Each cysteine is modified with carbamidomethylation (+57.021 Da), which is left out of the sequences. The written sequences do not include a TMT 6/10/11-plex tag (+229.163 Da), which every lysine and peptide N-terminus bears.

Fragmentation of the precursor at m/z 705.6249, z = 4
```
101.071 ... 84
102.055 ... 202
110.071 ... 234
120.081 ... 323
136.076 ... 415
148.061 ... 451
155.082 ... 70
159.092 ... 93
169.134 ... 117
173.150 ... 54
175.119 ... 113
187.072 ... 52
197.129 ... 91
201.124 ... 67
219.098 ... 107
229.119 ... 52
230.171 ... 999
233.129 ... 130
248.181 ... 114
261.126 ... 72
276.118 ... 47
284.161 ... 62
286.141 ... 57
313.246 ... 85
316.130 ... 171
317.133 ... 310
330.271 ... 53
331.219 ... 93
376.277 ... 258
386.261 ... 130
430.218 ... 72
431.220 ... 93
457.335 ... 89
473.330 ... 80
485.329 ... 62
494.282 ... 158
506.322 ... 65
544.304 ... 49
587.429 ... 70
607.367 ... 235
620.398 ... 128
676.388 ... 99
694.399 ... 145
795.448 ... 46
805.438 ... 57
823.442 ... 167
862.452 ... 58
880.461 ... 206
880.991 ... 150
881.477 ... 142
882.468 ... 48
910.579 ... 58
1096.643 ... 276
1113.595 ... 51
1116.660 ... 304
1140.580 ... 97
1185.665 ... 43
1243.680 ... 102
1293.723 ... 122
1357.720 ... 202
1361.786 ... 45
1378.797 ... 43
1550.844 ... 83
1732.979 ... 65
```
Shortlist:
  TYLSEGPYYVKPVSTTAVEGAE | 90%
Theoretical neutral mass: 2818.4682 Da
Precursor mass error: +0.8 ppm
Bonds covered: 10 of 21
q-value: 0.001
Organism: Homo sapiens
Order not shown by the fragments: P7-Y8, Y9-E19
Ion assignments:
```
101.071 ... 84 [?]
102.055 ... 202 [immonium E]
110.071 ... 234 [?]
120.081 ... 323 [?]
136.076 ... 415 [immonium Y]
148.061 ... 451 [y_1]
155.082 ... 70 [?]
159.092 ... 93 [?]
169.134 ... 117 [?]
173.150 ... 54 [?]
175.119 ... 113 [?]
187.072 ... 52 [?]
197.129 ... 91 [?]
201.124 ... 67 [?]
219.098 ... 107 [y_2]
229.119 ... 52 [?]
230.171 ... 999 [cleaved tag]
233.129 ... 130 [?]
248.181 ... 114 [?]
261.126 ... 72 [?]
276.118 ... 47 [y_3]
284.161 ... 62 [int(PVS)]
286.141 ... 57 [int(VEG)]
313.246 ... 85 [?]
316.130 ... 171 [?]
317.133 ... 310 [?]
330.271 ... 53 [?]
331.219 ... 93 [b_1]
376.277 ... 258 [?]
386.261 ... 130 [?]
430.218 ... 72 [?]
431.220 ... 93 [?]
457.335 ... 89 [?]
473.330 ... 80 [?]
485.329 ... 62 [?]
494.282 ... 158 [b_2]
506.322 ... 65 [?]
544.304 ... 49 [?]
587.429 ... 70 [?]
607.367 ... 235 [b_3]
620.398 ... 128 [int(YVK)]
676.388 ... 99 [b_4-H2O]
694.399 ... 145 [b_4]
795.448 ... 46 [a_5]
805.438 ... 57 [b_5-H2O]
823.442 ... 167 [b_5]
862.452 ... 58 [b_6-H2O]
880.461 ... 206 [b_6]
880.991 ... 150 [?]
881.477 ... 142 [?]
882.468 ... 48 [?]
910.579 ... 58 [?]
1096.643 ... 276 [?]
1113.595 ... 51 [?]
1116.660 ... 304 [?]
1140.580 ... 97 [b_8]
1185.665 ... 43 [?]
1243.680 ... 102 [?]
1293.723 ... 122 [?]
1357.720 ... 202 [?]
1361.786 ... 45 [?]
1378.797 ... 43 [?]
1550.844 ... 83 [?]
1732.979 ... 65 [?]
```

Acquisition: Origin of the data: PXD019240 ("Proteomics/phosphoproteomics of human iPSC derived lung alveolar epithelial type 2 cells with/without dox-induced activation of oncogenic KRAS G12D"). Sample source (organism): Homo sapiens. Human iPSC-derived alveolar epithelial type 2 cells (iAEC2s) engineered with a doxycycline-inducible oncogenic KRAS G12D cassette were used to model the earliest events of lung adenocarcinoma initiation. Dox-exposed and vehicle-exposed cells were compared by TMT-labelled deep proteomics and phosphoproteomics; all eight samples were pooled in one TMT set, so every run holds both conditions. The protein sample was treated with trypsin for digestion. What were the spectra measured on? Q Exactive HF-X. Multiply charged fragments may be listed at their singly charged m/z, since the data were charge-deconvoluted.